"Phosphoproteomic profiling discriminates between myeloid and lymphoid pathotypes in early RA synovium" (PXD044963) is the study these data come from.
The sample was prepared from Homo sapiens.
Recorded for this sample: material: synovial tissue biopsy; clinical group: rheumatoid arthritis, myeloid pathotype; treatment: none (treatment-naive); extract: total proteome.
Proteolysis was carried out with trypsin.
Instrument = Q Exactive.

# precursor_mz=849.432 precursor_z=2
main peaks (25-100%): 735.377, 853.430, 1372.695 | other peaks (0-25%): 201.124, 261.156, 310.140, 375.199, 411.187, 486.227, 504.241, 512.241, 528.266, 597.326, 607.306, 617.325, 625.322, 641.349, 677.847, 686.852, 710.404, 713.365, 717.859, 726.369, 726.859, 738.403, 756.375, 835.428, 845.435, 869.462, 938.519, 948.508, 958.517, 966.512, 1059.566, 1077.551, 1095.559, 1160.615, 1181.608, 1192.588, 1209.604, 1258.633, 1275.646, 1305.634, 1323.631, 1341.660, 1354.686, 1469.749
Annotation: y2 at 261.156 | y3 at 375.199 | y4 at 504.241 | y5 at 617.325 | y7 at 845.435 | y8 at 958.517 | y9 at 1059.566 | y10 at 1160.615 | y11 at 1275.646 | y12 at 1372.695 | y12^2+ at 686.852 | y13 at 1469.749 | y13^2+ at 735.377 | b8 at 853.430 | b9 at 966.512 | y4-H2O at 486.227 | y12-H2O at 1354.686 | y12-H2O^2+ at 677.847 | y13-H2O^2+ at 726.369 | y13-NH3^2+ at 726.859 | b9-H2O at 948.508 | a2 at 201.124 | a9 at 938.519 | int. PPD at 310.140 | int. PPDT at 411.187 | int. PDTTL at 528.266 | int. PPDTTL at 625.322 | int. PDTTLL at 641.349
Top hit: DLPPDTTLLDLQ[Deamidated]NNK
Match probability: 95%
Not ruled out: none
Mods: deamidation on Q12 | Elemental formula: C73H120N18O28 | Calculated monoisotopic mass: 1696.8519 Da | Share of listed intensity explained: 83% | Bonds covered: 12 of 14 | Taxon: Homo sapiens